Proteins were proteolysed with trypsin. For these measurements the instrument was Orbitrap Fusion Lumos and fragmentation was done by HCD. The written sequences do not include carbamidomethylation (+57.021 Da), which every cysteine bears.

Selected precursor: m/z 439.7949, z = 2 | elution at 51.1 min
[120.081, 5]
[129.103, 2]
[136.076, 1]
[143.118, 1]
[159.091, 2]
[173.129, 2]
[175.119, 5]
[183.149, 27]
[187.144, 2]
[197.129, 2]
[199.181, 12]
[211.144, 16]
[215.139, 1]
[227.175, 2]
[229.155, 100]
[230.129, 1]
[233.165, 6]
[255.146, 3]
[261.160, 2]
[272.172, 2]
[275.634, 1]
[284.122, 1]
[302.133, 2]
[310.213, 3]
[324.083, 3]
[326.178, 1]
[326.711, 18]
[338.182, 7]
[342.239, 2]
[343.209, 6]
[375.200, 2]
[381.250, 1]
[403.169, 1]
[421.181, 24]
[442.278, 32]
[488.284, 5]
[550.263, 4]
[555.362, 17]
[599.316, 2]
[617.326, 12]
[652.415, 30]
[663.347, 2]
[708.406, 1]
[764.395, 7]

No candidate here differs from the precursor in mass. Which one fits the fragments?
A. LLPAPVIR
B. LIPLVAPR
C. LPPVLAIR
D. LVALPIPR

Selected: B, LIPLVAPR.

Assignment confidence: 99%
Peak labels: 442.278 = y4; 652.415 = y6; 326.711 = y6^2; 555.362 = y5; 199.181 = a2; 343.209 = y3; 175.119 = y1; 310.213 = int. PLV; 255.146 = y2-NH3; 227.175 = b2; 272.172 = y2; 381.250 = int. PLVA